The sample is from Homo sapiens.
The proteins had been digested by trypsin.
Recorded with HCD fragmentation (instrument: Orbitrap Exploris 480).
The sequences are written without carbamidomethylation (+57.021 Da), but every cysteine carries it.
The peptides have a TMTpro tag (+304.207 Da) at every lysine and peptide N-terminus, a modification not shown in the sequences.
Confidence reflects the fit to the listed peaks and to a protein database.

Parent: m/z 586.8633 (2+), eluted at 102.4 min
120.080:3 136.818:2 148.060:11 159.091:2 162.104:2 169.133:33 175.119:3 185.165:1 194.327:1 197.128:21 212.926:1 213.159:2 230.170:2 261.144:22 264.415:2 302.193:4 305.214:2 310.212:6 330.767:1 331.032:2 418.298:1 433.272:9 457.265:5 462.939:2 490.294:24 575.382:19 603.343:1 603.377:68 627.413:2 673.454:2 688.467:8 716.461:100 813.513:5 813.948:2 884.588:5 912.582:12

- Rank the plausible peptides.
  QGLLPVLE (confidence 0.99)

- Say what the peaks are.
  {"y1": 148.060, "PV-28 internal": 169.133, "VL-28 internal": 185.165, "PV internal": 197.128, "VL internal": 213.159, "y2": 261.144, "cleaved tag": 305.214, "LPV internal": 310.212, "b1": 433.272, "y4": 457.265, "b2": 490.294, "a3": 575.382, "b3": 603.377, "a4": 688.467, "b4": 716.461, "b5": 813.513, "a6": 884.588, "b6": 912.582}